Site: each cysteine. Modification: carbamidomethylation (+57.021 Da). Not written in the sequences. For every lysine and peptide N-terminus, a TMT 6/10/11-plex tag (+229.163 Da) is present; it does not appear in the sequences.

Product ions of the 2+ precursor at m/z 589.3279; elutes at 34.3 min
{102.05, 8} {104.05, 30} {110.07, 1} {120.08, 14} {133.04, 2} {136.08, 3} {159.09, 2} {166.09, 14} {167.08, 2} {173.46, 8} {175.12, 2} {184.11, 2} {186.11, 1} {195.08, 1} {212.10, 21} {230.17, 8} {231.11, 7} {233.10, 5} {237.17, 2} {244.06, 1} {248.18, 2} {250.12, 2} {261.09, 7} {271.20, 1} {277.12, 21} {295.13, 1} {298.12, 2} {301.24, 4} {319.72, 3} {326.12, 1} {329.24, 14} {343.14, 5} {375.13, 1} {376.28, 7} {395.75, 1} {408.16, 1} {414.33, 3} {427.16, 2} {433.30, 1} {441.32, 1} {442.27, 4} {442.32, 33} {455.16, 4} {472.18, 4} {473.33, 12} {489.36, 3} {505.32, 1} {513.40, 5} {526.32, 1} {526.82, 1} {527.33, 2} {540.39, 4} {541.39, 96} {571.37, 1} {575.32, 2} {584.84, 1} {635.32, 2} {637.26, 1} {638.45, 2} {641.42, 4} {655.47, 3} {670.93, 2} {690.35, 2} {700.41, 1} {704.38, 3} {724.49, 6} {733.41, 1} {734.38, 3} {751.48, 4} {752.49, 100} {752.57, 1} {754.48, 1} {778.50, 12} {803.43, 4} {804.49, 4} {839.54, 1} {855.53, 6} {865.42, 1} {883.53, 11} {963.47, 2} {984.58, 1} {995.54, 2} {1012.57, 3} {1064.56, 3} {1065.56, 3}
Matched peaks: [(102.05, "immonium E"), (104.05, "immonium M"), (120.08, "immonium F"), (166.09, "y1"), (184.11, "internal-PN-CO"), (212.10, "internal-PN"), (230.17, "cleaved tag"), (233.10, "internal-ME-CO"), (261.09, "internal-ME"), (277.12, "y2-H2O"), (295.13, "y2"), (301.24, "a1"), (329.24, "b1"), (343.14, "internal-PNM"), (375.13, "internal-NME"), (408.16, "y3-H2O"), (414.33, "a2"), (442.32, "b2"), (472.18, "internal-PNME"), (513.40, "a3"), (541.39, "b3"), (637.26, "y5"), (638.45, "b4"), (724.49, "a5"), (752.49, "b5"), (855.53, "a6"), (883.53, "b6"), (984.58, "a7"), (995.54, "b7-NH3"), (1012.57, "b7")]
Likeliest peptide: VIVPNMEF, 99%
Modifications: only the fixed ones
Elemental formula: C52[13C]4H89N10[15N]O14S
Theoretical neutral mass: 1176.6416 Da
Matched intensity: 74%
Precursor neutral mass: 1176.641 Da
Order not shown by the fragments: none

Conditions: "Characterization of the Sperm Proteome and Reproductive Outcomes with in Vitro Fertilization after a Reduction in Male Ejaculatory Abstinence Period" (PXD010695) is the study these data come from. The sample under study is from Homo sapiens. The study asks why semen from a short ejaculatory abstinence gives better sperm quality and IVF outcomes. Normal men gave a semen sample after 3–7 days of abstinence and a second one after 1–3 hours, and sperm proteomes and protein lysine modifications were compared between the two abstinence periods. The sample: material: sperm from semen; clinical group: normal. Protease for the digest: trypsin. The instrument was Orbitrap Fusion, and the fragmentation method was HCD.